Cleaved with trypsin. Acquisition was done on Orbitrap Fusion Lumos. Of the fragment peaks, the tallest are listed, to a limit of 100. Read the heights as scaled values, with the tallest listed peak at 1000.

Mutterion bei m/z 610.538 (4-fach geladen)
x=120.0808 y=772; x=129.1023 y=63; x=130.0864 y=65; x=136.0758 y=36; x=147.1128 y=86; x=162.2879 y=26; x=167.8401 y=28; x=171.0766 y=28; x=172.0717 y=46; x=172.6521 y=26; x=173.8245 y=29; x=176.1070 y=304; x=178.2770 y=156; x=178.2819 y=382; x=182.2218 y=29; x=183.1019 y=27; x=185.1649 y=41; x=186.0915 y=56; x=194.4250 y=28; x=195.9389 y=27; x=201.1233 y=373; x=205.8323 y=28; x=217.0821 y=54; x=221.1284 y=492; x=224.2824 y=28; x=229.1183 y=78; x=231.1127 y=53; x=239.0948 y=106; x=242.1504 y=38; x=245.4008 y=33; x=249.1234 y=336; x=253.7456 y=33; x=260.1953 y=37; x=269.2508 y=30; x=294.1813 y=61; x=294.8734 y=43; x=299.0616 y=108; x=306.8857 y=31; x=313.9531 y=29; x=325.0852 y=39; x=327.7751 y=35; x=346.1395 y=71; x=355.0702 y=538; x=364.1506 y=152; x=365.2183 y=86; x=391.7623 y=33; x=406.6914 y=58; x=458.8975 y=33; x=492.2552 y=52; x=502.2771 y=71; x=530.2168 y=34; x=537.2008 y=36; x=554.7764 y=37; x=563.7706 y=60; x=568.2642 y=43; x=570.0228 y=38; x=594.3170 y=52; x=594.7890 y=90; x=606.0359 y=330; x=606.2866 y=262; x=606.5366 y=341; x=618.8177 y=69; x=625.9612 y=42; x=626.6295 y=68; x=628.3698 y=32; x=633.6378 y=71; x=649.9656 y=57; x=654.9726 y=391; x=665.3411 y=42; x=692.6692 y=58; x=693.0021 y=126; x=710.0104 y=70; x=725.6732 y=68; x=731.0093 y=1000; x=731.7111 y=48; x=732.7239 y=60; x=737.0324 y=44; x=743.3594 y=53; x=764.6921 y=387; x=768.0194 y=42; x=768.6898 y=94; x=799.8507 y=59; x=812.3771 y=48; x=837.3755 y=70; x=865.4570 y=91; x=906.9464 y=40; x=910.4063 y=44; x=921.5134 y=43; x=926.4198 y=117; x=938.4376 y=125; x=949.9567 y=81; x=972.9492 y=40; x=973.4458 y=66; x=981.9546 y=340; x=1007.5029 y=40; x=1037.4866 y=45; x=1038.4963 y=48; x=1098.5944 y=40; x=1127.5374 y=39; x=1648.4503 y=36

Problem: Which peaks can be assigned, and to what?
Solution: y1 = 147.1128; y2 = 294.1813; y3 = 365.2183; y4 = 502.2771; y5 = 665.3411; y6 = 812.3771; y6(2+) = 406.6914; y7 = 926.4198; y9(2+) = 563.7706; y15(2+) = 938.4376; y15(3+) = 625.9612; y16(2+) = 981.9546; y16(3+) = 654.9726; y17(2+) = 1038.4963; y17(3+) = 692.6692; y18(3+) = 731.0093; y19(3+) = 764.6921; b2 = 249.1234; b3 = 364.1506; y1-H2O = 129.1023; y1-NH3 = 130.0864; y16-CH4SO(2+) = 949.9567; y16-H2O(2+) = 972.9492; y16-NH3(2+) = 973.4458; b2-H2O = 231.1127; b3-H2O = 346.1395; a2 = 221.1284; parent-H2O(4+) = 606.0359; parent-NH3(4+) = 606.2866; int(IS) = 201.1233; int(TD) = 217.0821; int(DI) = 229.1183; imm F = 120.0808; imm Y = 136.0758; parent-NH3(4+) M+1 = 606.5366; y17(3+) M+1 = 693.0021

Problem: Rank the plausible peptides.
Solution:
- FTDISSYRDVESLNM(ox)YHAFK (99%)

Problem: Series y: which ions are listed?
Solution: y1, y2, y3, y4, y5, y6, y7, y9, y15, y16, y17, y18 and y19.

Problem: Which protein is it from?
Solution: Trehalose-6-phosphate hydrolase (treA, P39795), residues 377 to 396.

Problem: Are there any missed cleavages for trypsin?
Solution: 1: after R8.

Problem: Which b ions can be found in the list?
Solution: b2 and b3.